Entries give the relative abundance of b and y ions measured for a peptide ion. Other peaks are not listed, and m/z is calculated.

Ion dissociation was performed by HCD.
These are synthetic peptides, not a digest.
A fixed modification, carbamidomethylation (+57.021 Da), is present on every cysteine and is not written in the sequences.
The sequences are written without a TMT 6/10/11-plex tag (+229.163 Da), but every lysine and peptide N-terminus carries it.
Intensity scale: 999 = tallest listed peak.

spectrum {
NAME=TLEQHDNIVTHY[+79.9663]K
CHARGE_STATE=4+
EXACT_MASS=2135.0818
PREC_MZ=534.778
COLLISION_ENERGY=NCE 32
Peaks
mz 535.286 intensity 999 (y6++)
mz 534.270 intensity 270 (b7++)
mz 573.345 intensity 180 (b3)
mz 649.821 intensity 160 (y8++)
mz 378.686 intensity 150 (y3++)
mz 619.305 intensity 140 (y2)
mz 701.403 intensity 140 (b4)
mz 477.248 intensity 130 (b6++)
mz 429.210 intensity 120 (y4++)
mz 479.236 intensity 110 (y9+++)
mz 590.812 intensity 90 (b8++)
mz 592.307 intensity 90 (y7++)
mz 376.276 intensity 80 (y1)
mz 718.350 intensity 70 (y9++)
mz 419.735 intensity 50 (b5++)
mz 444.302 intensity 40 (b2)
mz 478.744 intensity 40 (y5++)
mz 521.922 intensity 40 (y10+++)
mz 857.412 intensity 40 (y4)
mz 640.346 intensity 30 (b9++)
mz 756.364 intensity 30 (y3)
mz 331.218 intensity 20 (b1)
mz 506.602 intensity 20 (b11+++)
mz 587.612 intensity 20 (b12+++)
mz 690.870 intensity 20 (b10++)
}

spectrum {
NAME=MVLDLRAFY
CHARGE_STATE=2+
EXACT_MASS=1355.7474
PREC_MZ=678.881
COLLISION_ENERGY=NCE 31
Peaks
mz 669.372 intensity 999 (y5)
mz 688.390 intensity 959 (b4)
mz 996.551 intensity 90 (y8)
mz 361.211 intensity 80 (b1)
mz 479.291 intensity 80 (b6++)
mz 460.279 intensity 60 (b2)
mz 588.344 intensity 60 (b8++)
mz 573.363 intensity 50 (b3)
mz 801.474 intensity 50 (b5)
mz 897.483 intensity 50 (y7)
mz 514.810 intensity 40 (b7++)
mz 329.150 intensity 30 (y2)
mz 784.399 intensity 30 (y6)
mz 182.081 intensity 20 (y1)
}

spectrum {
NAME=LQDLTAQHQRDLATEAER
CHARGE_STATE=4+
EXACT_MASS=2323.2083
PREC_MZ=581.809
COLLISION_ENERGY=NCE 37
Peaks
mz 586.340 intensity 999 (b3)
mz 762.879 intensity 330 (y13++)
mz 663.331 intensity 310 (y11++)
mz 813.403 intensity 310 (y14++)
mz 699.424 intensity 220 (b4)
mz 175.119 intensity 210 (y1)
mz 727.361 intensity 200 (y12++)
mz 471.313 intensity 160 (b2)
mz 605.289 intensity 150 (y5)
mz 343.254 intensity 140 (b1)
mz 375.199 intensity 140 (y3)
mz 594.802 intensity 130 (y10++)
mz 800.472 intensity 110 (b5)
mz 512.609 intensity 90 (b11+++)
mz 676.326 intensity 90 (y6)
mz 789.410 intensity 80 (y7)
mz 504.241 intensity 70 (y4)
mz 768.410 intensity 60 (b11++)
mz 871.509 intensity 60 (b6)
mz 904.437 intensity 50 (y8)
mz 999.567 intensity 50 (b7)
mz 442.557 intensity 40 (y11+++)
mz 530.773 intensity 30 (y9++)
mz 869.945 intensity 30 (y15++)
mz 304.162 intensity 20 (y2)
mz 542.605 intensity 20 (y14+++)
mz 824.952 intensity 20 (b12++)
mz 860.471 intensity 20 (b13++)
mz 927.459 intensity 20 (y16++)
mz 508.922 intensity 10 (y13+++)
mz 568.817 intensity 10 (b8++)
mz 573.983 intensity 10 (b13+++)
mz 580.299 intensity 10 (y15+++)
mz 650.680 intensity 10 (b15+++)
mz 975.516 intensity 10 (b15++)
}

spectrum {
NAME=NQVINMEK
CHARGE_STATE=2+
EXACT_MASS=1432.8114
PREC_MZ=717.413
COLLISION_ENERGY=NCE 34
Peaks
mz 472.272 intensity 999 (b2)
mz 571.340 intensity 989 (b3)
mz 376.276 intensity 949 (y1)
mz 863.486 intensity 929 (y5)
mz 750.402 intensity 869 (y4)
mz 684.424 intensity 699 (b4)
mz 344.213 intensity 589 (b1)
mz 798.467 intensity 390 (b5)
mz 962.554 intensity 330 (y6)
mz 505.318 intensity 320 (y2)
mz 636.359 intensity 300 (y3)
mz 1058.550 intensity 280 (b7)
mz 1090.613 intensity 200 (y7)
mz 929.508 intensity 190 (b6)
}

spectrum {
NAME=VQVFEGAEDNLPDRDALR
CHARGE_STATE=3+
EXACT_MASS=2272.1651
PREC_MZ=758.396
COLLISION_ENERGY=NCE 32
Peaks
mz 535.291 intensity 999 (y9++)
mz 315.688 intensity 599 (y5++)
mz 359.240 intensity 509 (y3)
mz 175.119 intensity 460 (y1)
mz 329.239 intensity 260 (b1)
mz 556.366 intensity 240 (b3)
mz 957.973 intensity 240 (b15++)
mz 721.355 intensity 220 (y13++)
mz 457.297 intensity 210 (b2)
mz 592.805 intensity 200 (y10++)
mz 832.477 intensity 160 (b5)
mz 1204.605 intensity 160 (b9)
mz 703.434 intensity 140 (b4)
mz 972.974 intensity 120 (y17++)
mz 1050.034 intensity 120 (b17++)
mz 421.728 intensity 90 (y7++)
mz 859.411 intensity 80 (y15++)
mz 889.498 intensity 80 (b6)
mz 960.535 intensity 70 (b7)
mz 478.270 intensity 60 (y8++)
mz 908.945 intensity 60 (y16++)
mz 993.492 intensity 60 (b16++)
mz 474.267 intensity 50 (y4)
mz 630.368 intensity 50 (y5)
mz 1089.578 intensity 50 (b8)
mz 1318.648 intensity 50 (b10)
mz 288.203 intensity 30 (y2)
mz 785.876 intensity 30 (y14++)
mz 842.448 intensity 30 (y7)
mz 1643.811 intensity 30 (b13)
mz 900.460 intensity 20 (b14++)
mz 1069.575 intensity 20 (y9)
mz 1431.732 intensity 20 (b11)
mz 657.326 intensity 10 (y11++)
mz 692.844 intensity 10 (y12++)
}

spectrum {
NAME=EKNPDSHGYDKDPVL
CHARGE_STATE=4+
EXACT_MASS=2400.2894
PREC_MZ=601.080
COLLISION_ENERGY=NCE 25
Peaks
mz 568.313 intensity 999 (y8++)
mz 692.032 intensity 470 (b12+++)
mz 521.800 intensity 360 (b5++)
mz 328.223 intensity 190 (y3)
mz 680.359 intensity 160 (y10++)
mz 633.846 intensity 100 (b7++)
mz 441.907 intensity 80 (b8+++)
mz 534.604 intensity 60 (b10+++)
mz 496.261 intensity 50 (b9+++)
mz 565.316 intensity 50 (b6++)
mz 422.900 intensity 40 (b7+++)
mz 653.690 intensity 40 (b11+++)
mz 915.535 intensity 20 (y6)
mz 415.760 intensity 10 (b3++)
mz 443.250 intensity 10 (y4)
mz 662.357 intensity 10 (b8++)
mz 757.406 intensity 10 (b14+++)
mz 800.508 intensity 10 (y5)
mz 1135.620 intensity 10 (y8)
}

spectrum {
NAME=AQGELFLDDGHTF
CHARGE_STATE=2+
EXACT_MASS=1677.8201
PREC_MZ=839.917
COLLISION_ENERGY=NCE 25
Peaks
mz 757.378 intensity 999 (b12++)
mz 706.854 intensity 909 (b11++)
mz 1275.642 intensity 280 (b10)
mz 1218.620 intensity 200 (b9)
mz 1103.593 intensity 190 (b8)
mz 875.482 intensity 160 (b6)
mz 576.241 intensity 150 (y5)
mz 461.214 intensity 130 (y4)
mz 404.193 intensity 120 (y3)
mz 728.414 intensity 120 (b5)
mz 988.567 intensity 120 (b7)
mz 691.268 intensity 90 (y6)
mz 615.330 intensity 70 (b4)
mz 301.207 intensity 50 (b1)
mz 267.134 intensity 40 (y2)
mz 429.266 intensity 40 (b2)
mz 804.352 intensity 40 (y7)
mz 951.421 intensity 30 (y8)
mz 486.287 intensity 10 (b3)
mz 1064.505 intensity 10 (y9)
mz 1250.569 intensity 10 (y11)
mz 1412.701 intensity 10 (b11)
}

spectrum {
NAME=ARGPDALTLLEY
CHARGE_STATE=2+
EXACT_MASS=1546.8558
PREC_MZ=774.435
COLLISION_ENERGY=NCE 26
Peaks
mz 683.898 intensity 999 (b11++)
mz 619.377 intensity 549 (b10++)
mz 562.835 intensity 340 (b9++)
mz 726.410 intensity 100 (b5)
mz 506.293 intensity 90 (b8++)
mz 1124.662 intensity 70 (b9)
mz 1237.747 intensity 70 (b10)
mz 311.124 intensity 30 (y2)
mz 455.769 intensity 30 (b7++)
mz 910.531 intensity 30 (b7)
mz 1011.578 intensity 30 (b8)
mz 424.208 intensity 20 (y3)
mz 822.461 intensity 20 (y7)
mz 182.081 intensity 10 (y1)
mz 751.424 intensity 10 (y6)
mz 797.447 intensity 10 (b6)
mz 1366.789 intensity 10 (b11)
}

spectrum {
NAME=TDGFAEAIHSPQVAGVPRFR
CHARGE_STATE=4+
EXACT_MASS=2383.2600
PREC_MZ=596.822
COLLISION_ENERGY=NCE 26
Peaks
mz 675.873 intensity 999 (y12++)
mz 607.344 intensity 874 (y11++)
mz 563.828 intensity 624 (y10++)
mz 450.918 intensity 500 (y12+++)
mz 586.301 intensity 375 (b9++)
mz 629.817 intensity 250 (b10++)
mz 921.452 intensity 250 (b7)
mz 512.292 intensity 125 (y14+++)
mz 732.415 intensity 125 (y13++)
mz 850.414 intensity 125 (b6)
mz 1034.536 intensity 125 (b8)
}

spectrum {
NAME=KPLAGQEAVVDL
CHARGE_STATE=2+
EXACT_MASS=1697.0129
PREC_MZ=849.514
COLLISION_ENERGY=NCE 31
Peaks
mz 627.385 intensity 999 (b8++)
mz 676.919 intensity 729 (b9++)
mz 591.866 intensity 400 (b7++)
mz 783.966 intensity 240 (b11++)
mz 726.453 intensity 190 (b10++)
mz 587.428 intensity 150 (b1)
mz 527.345 intensity 70 (b6++)
mz 247.129 intensity 40 (y2)
mz 346.197 intensity 20 (y3)
mz 797.565 intensity 20 (b3)
mz 868.602 intensity 20 (b4)
mz 1182.725 intensity 20 (b7)
mz 1253.762 intensity 20 (b8)
mz 1352.830 intensity 20 (b9)
mz 1053.682 intensity 10 (b6)
}

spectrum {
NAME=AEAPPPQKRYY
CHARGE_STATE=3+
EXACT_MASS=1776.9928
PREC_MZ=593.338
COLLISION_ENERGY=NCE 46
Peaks
mz 501.287 intensity 999 (b3)
mz 430.250 intensity 749 (b2)
mz 301.207 intensity 150 (b1)
mz 1180.668 intensity 140 (y7)
mz 1083.615 intensity 100 (y6)
mz 590.837 intensity 90 (y7++)
mz 639.364 intensity 70 (y8++)
mz 1277.720 intensity 70 (y8)
mz 598.340 intensity 60 (b4)
mz 542.311 intensity 30 (y6++)
mz 858.503 intensity 30 (y4)
mz 674.882 intensity 20 (y9++)
mz 986.562 intensity 20 (y5)
}

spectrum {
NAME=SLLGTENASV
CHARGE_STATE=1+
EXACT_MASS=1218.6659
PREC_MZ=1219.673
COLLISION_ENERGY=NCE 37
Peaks
mz 430.286 intensity 999 (b2)
mz 317.202 intensity 829 (b1)
mz 543.370 intensity 549 (b3)
mz 600.392 intensity 420 (b4)
mz 944.525 intensity 260 (b7)
mz 830.482 intensity 250 (b6)
mz 701.440 intensity 240 (b5)
mz 1015.562 intensity 70 (b8)
mz 1102.594 intensity 30 (b9)
}

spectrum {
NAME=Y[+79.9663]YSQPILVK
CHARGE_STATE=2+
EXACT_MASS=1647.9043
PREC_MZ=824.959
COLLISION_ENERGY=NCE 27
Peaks
mz 376.276 intensity 999 (y1)
mz 798.565 intensity 949 (y5)
mz 851.354 intensity 799 (b4)
mz 588.428 intensity 410 (y3)
mz 1273.643 intensity 410 (b8)
mz 475.344 intensity 400 (y2)
mz 473.200 intensity 300 (b1)
mz 1061.491 intensity 210 (b6)
mz 1174.575 intensity 190 (b7)
mz 636.263 intensity 140 (b2)
mz 1013.656 intensity 140 (y7)
mz 926.624 intensity 130 (y6)
mz 1176.719 intensity 120 (y8)
mz 723.295 intensity 100 (b3)
}